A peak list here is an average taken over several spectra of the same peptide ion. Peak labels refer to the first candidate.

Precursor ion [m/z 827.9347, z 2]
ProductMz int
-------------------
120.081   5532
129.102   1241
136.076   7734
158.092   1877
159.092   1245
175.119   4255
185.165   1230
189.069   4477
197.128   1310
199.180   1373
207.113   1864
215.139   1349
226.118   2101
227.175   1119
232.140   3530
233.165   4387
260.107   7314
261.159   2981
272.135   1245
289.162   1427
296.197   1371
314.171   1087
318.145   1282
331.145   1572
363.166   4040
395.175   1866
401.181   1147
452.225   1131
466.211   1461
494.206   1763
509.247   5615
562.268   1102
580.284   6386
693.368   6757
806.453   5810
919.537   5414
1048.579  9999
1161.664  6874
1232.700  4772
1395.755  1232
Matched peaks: immonium Y at 136.076; y1-NH3 at 158.092; y1 at 175.119; b2 at 189.069; int LL-CO at 199.180; int LL at 227.175; y2 at 232.140; b3 at 260.107; y3-NH3 at 272.135; y3 at 289.162; int AIE at 314.171; int GAYA at 363.166; y4 at 452.225; a5 at 466.211; b5 at 494.206; y5 at 509.247; y6 at 580.284; y7 at 693.368; y8 at 806.453; y9 at 919.537; y10 at 1048.579; y11 at 1161.664; y12 at 1232.700; y13 at 1395.755
Peptide call: MGAYAIELLLAGYGGR
How sure: 0.99
Molecular formula: C75H119N19O21S
Calculated mass: 1653.8549 Da
Explained intensity: 75%

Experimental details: Source organism: Escherichia coli. Ion dissociation was performed by HCD.